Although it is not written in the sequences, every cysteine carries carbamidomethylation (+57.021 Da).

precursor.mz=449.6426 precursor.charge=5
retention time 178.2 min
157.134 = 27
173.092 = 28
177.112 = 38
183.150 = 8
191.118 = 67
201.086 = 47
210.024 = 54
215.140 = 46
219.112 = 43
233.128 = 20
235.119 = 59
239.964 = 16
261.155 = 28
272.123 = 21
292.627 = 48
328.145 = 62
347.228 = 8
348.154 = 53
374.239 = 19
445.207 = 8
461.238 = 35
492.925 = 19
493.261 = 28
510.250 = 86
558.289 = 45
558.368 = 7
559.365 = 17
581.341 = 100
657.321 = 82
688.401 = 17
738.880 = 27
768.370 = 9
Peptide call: AFELPPLPYAHDALQPHISK - 0.90
Mods: none
Formula: C106H158N26O28
Error: +1.2 ppm
Matched intensity: 36%
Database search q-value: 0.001
Residues whose order the peaks leave open: A1-F2, P6-L7, P8-Q15, P16-H17, I18-K20
Explained peaks:
191.118: a2
219.112: b2
347.228: y3
348.154: b3
461.238: b4
492.925: y13^3+
493.261: y13^3+ iso1
558.289: b5
581.341: y5
738.880: y13^2+

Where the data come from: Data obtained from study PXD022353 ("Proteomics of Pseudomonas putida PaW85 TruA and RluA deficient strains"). Sample from Pseudomonas putida KT2440. Experimental condition: strain: PaW85 (KT2440 isogenic); material: whole cells; genotype: wild type; medium: M9 glucose + casamino acids; time: mid-log phase. Proteins were subjected to digestion with trypsin. Source instrument: LTQ Orbitrap XL.